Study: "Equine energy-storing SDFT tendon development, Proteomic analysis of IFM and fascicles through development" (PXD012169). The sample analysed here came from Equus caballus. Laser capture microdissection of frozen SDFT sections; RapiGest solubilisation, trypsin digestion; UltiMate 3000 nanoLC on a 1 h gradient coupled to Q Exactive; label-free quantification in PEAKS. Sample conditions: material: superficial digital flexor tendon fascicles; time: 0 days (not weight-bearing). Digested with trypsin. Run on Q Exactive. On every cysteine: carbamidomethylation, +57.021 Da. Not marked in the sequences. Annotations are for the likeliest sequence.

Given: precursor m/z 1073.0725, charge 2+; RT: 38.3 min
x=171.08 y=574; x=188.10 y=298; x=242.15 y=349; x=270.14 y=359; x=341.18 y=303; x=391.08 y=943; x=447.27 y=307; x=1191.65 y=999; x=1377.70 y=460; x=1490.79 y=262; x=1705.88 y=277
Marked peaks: 1191.65 is y13 | 1377.70 is y15 | 1490.79 is y16 | 1705.88 is y19 | 341.18 is b4 | 171.08 is internal-P(ox)G | 242.15 is internal-GIA | 270.14 is internal-P(ox)GV
Match: GLP(ox)GVAGSLGEP(ox)GPLGIAGPP(ox)GAR, outside chance
Neutral mass: 2144.130 Da